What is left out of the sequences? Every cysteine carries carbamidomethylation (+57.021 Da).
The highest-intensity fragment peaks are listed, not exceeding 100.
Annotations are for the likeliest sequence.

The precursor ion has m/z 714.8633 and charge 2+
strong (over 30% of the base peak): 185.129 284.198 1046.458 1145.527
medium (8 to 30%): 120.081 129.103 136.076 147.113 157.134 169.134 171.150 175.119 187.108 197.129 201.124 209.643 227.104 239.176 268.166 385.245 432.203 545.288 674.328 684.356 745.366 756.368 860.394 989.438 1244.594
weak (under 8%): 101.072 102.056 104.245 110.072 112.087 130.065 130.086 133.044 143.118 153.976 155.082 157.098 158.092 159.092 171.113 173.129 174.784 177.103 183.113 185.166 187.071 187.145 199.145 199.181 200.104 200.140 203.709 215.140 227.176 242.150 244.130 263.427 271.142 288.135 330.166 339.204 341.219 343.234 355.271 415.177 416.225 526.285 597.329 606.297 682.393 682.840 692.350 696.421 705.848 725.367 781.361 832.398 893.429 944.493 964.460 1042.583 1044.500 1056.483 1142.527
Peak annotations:
175.119  y1 +R
432.203  y3 +PC
545.288  y4 +L
674.328  y5 +E
745.366  y6 +A
860.394  y7 +D
989.438  y8 +E
1046.458  y9 +G
1145.527  y10 +V
1244.594  y11 +V
185.129  b2 +LA
284.198  b3 +V
684.356  b7
158.092  y1-NH3
415.177  y3-NH3
157.134  a2
129.103  VG-CO internal
143.118  AV-CO internal
157.098  VG internal
171.113  AV internal
171.150  VV-CO internal
187.071  GE internal
199.145  VV internal
102.056  immonium E
112.087  immonium R-NH3
133.044  immonium C(cam)
ID: LAVVGEDAELPCR
P(correct): 0.99
Modifications: only the fixed ones
Elemental formula: C60H101N17O21S
Monoisotopic mass: 1427.7079 Da
Backbone bonds with an ion: 10 of 12
From protein: Butyrophilin subfamily 1 member A1 (BTN1A1, Q13410)
Residues: 39-51

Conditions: The sample derives from Homo sapiens. Experimental condition: material: stimulated saliva; extract: LysC and trypsin digest; method: nano-LC C18 reversed phase, Q Exactive HF, top12 DDA HCD. Which fragmentation method? HCD.